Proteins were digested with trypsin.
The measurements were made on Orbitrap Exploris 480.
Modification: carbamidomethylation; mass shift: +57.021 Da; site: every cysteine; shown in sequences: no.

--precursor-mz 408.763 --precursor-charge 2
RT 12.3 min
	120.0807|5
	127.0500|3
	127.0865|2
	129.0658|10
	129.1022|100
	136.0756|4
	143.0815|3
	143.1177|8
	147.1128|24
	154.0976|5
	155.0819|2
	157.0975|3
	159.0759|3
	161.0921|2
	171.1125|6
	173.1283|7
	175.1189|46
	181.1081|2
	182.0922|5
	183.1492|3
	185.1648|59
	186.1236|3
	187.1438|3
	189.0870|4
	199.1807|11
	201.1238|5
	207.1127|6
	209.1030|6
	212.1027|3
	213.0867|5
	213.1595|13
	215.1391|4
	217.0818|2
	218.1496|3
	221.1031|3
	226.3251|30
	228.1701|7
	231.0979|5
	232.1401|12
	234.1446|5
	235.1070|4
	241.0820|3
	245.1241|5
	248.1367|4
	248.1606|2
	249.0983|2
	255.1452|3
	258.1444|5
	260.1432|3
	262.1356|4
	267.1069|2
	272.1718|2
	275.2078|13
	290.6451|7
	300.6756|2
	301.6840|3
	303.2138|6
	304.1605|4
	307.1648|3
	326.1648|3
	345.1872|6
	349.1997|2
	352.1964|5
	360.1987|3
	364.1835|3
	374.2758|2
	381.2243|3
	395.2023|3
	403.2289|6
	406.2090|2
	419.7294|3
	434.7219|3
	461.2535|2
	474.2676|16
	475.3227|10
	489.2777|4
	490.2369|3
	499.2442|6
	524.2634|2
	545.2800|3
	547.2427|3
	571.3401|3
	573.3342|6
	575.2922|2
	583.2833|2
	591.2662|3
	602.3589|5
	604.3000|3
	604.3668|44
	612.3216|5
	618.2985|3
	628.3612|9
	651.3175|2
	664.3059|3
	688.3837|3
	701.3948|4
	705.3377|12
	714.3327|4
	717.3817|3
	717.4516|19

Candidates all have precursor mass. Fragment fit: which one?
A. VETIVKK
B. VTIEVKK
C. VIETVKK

VIETVKK (C). Looking at matched b and y ions, we get 4 for A, 5 for B and 7 for C.

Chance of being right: 0.99
Peak assignments: 129.1022 (y1-H2O) | 147.1128 (y1) | 185.1648 (a2) | 213.1595 (b2) | 275.2078 (y2) | 374.2758 (y3) | 475.3227 (y4) | 604.3668 (y5) | 717.4516 (y6)
Likely also present: GAKEHGAVAVER/3 at m/z 408.55, with 129.0658 (b2) | 175.1189 (y1) | 304.1605 (y2) | 403.2289 (y3) | 474.2676 (y4) | 573.3342 (y5) | 651.3175 (b7) | 701.3948 (y7)